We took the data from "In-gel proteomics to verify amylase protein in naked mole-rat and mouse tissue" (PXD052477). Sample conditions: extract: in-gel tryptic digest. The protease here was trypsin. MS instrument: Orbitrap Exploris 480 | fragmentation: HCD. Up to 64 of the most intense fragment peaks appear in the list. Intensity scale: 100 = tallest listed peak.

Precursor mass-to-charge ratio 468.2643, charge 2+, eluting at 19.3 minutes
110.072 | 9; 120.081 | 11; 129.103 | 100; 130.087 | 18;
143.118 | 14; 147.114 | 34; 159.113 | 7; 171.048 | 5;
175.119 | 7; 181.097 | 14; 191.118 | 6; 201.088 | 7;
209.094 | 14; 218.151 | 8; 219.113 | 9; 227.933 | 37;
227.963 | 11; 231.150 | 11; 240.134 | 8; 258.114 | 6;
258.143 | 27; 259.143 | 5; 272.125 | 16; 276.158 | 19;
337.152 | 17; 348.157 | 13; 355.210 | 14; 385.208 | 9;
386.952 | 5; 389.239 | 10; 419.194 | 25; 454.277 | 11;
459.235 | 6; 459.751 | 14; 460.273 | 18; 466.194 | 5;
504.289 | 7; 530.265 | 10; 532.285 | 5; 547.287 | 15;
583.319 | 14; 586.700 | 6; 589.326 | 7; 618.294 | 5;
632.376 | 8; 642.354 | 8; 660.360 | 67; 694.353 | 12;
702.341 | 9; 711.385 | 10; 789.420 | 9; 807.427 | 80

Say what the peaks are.
120.081 F immonium, 129.103 y1-H2O, 130.087 y1-NH3, 147.114 y1, 258.143 y2-H2O, 259.143 b2-NH3, 272.125 int AEA, 276.158 y2, 348.157 int FAE, 385.208 int AEAI, 389.239 y3, 419.194 int FAEA, 459.751 precursor-NH3++, 460.273 y4, 530.265 b5-NH3, 547.287 b5, 589.326 y5, 632.376 a6, 642.354 b6-H2O, 660.360 b6, 789.420 b7, 807.427 y7

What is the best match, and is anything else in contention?
* KFAEAIQ(deam)K (confidence 99%)

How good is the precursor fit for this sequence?
The mass error is +1.8 ppm, as the calculated m/z is 468.2635.

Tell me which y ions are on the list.
y1, y2, y3, y4, y5 and y7.